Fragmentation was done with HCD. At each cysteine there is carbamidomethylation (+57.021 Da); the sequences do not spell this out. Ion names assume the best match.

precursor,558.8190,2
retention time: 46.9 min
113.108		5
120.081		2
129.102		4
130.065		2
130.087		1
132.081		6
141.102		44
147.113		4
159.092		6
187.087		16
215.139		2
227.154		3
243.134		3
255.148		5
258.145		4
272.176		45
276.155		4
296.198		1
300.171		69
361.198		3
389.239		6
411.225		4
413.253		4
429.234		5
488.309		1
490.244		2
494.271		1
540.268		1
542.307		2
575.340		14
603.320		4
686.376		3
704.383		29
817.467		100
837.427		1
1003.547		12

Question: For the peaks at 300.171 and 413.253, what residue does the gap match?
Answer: The separation is 113.082, consistent with leucine or isoleucine (L/I) at residue mass 113.084.

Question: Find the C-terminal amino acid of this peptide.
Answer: Lysine (K)

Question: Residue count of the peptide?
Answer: Its length is 9 residues.

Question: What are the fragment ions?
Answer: 147.113 is y1 | 276.155 is y2 | 389.239 is y3 | 488.309 is y4 | 575.340 is y5 | 704.383 is y6 | 817.467 is y7 | 1003.547 is y8 | 300.171 is b2 | 413.253 is b3 | 129.102 is y1-H2O | 130.087 is y1-NH3 | 258.145 is y2-H2O | 686.376 is y6-H2O | 272.176 is a2 | 215.139 is int. IE-CO | 243.134 is int. IE | 429.234 is int. IESV | 159.092 is W immonium

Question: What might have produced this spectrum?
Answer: IWIESVIEK
Confidence: very strong

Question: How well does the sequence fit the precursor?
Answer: The error is +0.7 ppm, given a calculated m/z of 558.8186.

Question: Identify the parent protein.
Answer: AP-1 complex subunit mu-2 (AP1M2, Q9Y6Q5), residues 277 to 285; it is shared, with other genes numbering 1.

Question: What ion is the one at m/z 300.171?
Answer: The signal at m/z 300.171 is annotated b2: the first 2 residues (IW), charge 1+.